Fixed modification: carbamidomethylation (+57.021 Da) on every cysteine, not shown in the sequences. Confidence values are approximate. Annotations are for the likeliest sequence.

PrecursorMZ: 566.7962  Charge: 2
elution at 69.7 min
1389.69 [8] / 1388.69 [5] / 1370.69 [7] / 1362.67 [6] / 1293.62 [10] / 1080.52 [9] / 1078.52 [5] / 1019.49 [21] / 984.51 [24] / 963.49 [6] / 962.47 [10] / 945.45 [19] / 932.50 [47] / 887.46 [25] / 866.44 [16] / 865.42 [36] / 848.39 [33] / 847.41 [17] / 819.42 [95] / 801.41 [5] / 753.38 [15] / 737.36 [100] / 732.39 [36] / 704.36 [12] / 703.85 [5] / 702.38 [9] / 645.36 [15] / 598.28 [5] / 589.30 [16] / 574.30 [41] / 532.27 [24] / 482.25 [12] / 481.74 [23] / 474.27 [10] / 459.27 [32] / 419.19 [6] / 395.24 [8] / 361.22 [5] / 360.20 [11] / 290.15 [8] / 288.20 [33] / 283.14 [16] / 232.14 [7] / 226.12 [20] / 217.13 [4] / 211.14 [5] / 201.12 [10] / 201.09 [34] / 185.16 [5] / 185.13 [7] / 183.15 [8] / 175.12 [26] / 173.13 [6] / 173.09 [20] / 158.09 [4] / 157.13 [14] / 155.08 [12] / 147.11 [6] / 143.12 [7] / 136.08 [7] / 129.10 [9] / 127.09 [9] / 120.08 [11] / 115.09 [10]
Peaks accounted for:
* 175.12 = y1 +R
* 290.15 = y2 +D
* 419.19 = y3 +E
* 532.27 = y4 +L
* 645.36 = y5 +I
* 732.39 = y6 +S
* 819.42 = y7 +S
* 932.50 = y8 +I
* 201.09 = b2 +AE
* 158.09 = y1-NH3
* 801.41 = y7-H2O
* 173.09 = a2
Likeliest peptide: AEISSILEDR (very high)
Mods: none
Formula: C47H81N13O19
Theoretical neutral mass: 1131.5772 Da
Precursor mass error: +0.6 ppm
Share of listed intensity explained: 29%
Backbone bonds with an ion: 8 of 9
From protein: ATP synthase subunit alpha (g.31398, A0A1B6FR19)
Precursor neutral mass: 1131.578 Da
Specificity: one end was not made by the enzyme

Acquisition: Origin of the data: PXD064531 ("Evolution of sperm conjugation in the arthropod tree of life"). Experimental condition: organism: Cuerna striata; material: spermatostyles (pooled from several males); extract: SDS-PAGE gel slice, in-gel tryptic digest; fraction: gel slice 2. The protein sample was treated with trypsin for digestion. Acquisition instrument: Orbitrap Fusion Lumos.